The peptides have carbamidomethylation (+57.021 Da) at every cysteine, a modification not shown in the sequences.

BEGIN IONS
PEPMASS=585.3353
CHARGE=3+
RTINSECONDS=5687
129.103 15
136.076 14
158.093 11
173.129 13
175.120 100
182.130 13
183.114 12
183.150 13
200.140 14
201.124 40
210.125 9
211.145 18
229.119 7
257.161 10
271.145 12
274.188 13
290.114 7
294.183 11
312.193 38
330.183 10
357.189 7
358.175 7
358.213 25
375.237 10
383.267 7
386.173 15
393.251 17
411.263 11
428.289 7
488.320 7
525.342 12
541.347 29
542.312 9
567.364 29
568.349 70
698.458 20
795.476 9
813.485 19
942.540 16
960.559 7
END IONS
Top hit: GRPLLEAVVESITNQK
Match probability: 60%
Alternative assignments: LLRNALEGDGGRNLVR isolated at M+1 (5%); another sequence or form (35%)
Different peptides fit this precursor.
Precursor neutral mass: 1752.984 Da
Labelled peaks, assuming the first: 129.10: y1-H2O, 257.16: y2-H2O

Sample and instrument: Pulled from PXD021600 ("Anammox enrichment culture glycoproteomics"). Species in the dataset: Candidatus Kuenenia stuttgartensis and Candidatus Brocadia sapporoensis. Sample details: material: enrichment culture biomass. The protease here was trypsin. Data were collected with HCD fragmentation on Q Exactive.